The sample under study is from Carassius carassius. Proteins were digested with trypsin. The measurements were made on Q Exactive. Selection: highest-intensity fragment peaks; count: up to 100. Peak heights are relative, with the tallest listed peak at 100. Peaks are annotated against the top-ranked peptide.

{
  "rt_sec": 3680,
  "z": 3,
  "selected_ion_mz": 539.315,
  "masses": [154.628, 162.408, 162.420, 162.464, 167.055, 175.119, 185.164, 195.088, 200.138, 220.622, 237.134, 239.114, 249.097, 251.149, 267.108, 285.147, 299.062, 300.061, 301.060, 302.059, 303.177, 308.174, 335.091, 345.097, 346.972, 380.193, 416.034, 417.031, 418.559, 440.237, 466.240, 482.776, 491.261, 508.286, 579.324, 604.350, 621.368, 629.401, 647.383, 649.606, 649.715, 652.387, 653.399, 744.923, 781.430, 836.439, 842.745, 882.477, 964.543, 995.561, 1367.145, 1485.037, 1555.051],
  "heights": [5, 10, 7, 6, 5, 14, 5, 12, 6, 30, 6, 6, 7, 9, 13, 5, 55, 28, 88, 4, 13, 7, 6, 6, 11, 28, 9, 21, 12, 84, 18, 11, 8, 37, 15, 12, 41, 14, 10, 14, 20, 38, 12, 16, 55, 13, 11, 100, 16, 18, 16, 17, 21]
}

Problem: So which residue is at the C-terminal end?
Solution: Arginine, i.e. R.

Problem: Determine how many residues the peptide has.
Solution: Length: 13 residues.

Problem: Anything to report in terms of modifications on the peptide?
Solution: No.

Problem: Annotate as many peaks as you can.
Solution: 175.12 y1 +R; 303.18 y2 +Q; 440.24 y3 +H; 220.62 y3++; 652.39 y5 +LV; 781.43 y6 +E; 882.48 y7 +T; 995.56 y8 +I; 508.29 b4; 621.37 b5 +L; 964.54 b8 +ITE; 482.78 b8++; 491.26 b4-NH3; 604.35 b5-NH3; 237.13 internal-VH; 239.11 internal-EH-CO; 249.10 internal-EH-H2O; 251.15 internal-HL; 267.11 internal-EH; 380.19 internal-LEH

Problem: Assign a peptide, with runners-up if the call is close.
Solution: KLEHLITELVHQR - 99%

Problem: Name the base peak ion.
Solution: The peak at m/z 882.477 comes from y7, that is, the last 7 residues (TELVHQR), charge 1+.

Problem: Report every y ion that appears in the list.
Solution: y1, y2, y3, y5, y6, y7 and y8.